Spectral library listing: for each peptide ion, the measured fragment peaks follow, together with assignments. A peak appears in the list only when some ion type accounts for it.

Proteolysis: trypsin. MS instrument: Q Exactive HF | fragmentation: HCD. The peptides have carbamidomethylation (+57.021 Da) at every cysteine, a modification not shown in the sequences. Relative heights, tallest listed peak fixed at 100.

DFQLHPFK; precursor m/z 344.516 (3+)
101.071 4 immonium Q
110.071 79 immonium H
120.081 100 immonium F
129.102 36 y1-H2O+
130.086 22 y1-NH3+
147.113 29 y1+
196.120 22 y3++
235.107 82 a2+
245.091 8 b2-H2O+
264.649 23 y4++
276.169 3 y2-H2O+
294.182 26 y2+
321.193 5 y5++
376.708 27 y6-NH3++
379.206 4 int. QLH
391.233 68 y3+
510.282 11 y4-H2O+
528.290 4 y4+
Confidence: very high

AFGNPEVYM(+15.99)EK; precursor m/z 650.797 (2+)
120.081 83 immonium F
129.102 45 y1-H2O+
136.076 30 immonium Y
147.113 34 y1+
191.117 100 a2+
219.112 38 b2+
276.131 11 b3+
326.170 27 int. PEV
423.189 12 y3+
456.212 27 y7++
586.251 17 y4+
685.316 14 y5+
814.369 10 y6+
911.417 64 y7+
1018.479 15 y9-CH4SO+
1082.483 10 y9+
Confidence: very high

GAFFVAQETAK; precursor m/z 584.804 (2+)
101.071 7 a2+
120.081 100 immonium F
129.066 2 b2+
129.102 7 y1-H2O+
130.086 3 y1-NH3+
147.113 7 y1+
200.103 3 int. AQ
200.140 3 y2-H2O+
218.149 5 y2+
219.149 5 int. FV-CO
247.144 2 int. FV
258.109 2 int. QE
267.149 14 int. FF-CO
276.134 20 b3+
295.144 8 int. FF
319.199 8 y3+
329.148 2 int. AQE
395.206 2 a4+
423.201 3 b4+
430.190 2 int. AQET
448.240 5 y4+
576.293 6 y5+
629.322 2 y6-H2O+
647.334 31 y6+
746.404 29 y7+
893.472 17 y8+
Confidence: very high

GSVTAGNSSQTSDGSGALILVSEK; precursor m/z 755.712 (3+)
101.071 29 immonium Q
129.103 57 y1-H2O+
130.086 12 y1-NH3+
145.060 10 b2+
147.113 42 y1+
159.113 8 int. SV-CO
187.107 8 int. SV
199.180 8 int. LI-CO
201.124 9 int. VT
216.097 13 int. SQ
226.118 64 b3-H2O+
227.176 7 int. LI
242.150 23 int. GAL
244.129 13 b3+
258.145 20 y2-H2O+
259.104 8 int. GNS
327.165 13 b4-H2O+
329.182 11 int. VTAG
345.177 41 b4+
363.187 100 y3+
398.201 36 b5-H2O+
416.212 10 b5+
462.254 62 y4+
575.339 77 y5+
657.278 8 b8-NH3+
688.422 67 y6+
801.504 41 y7+
872.544 8 y8+
929.565 56 y9+
1016.593 10 y10+
1073.610 33 y11+
1275.668 11 y13+
Confidence: very high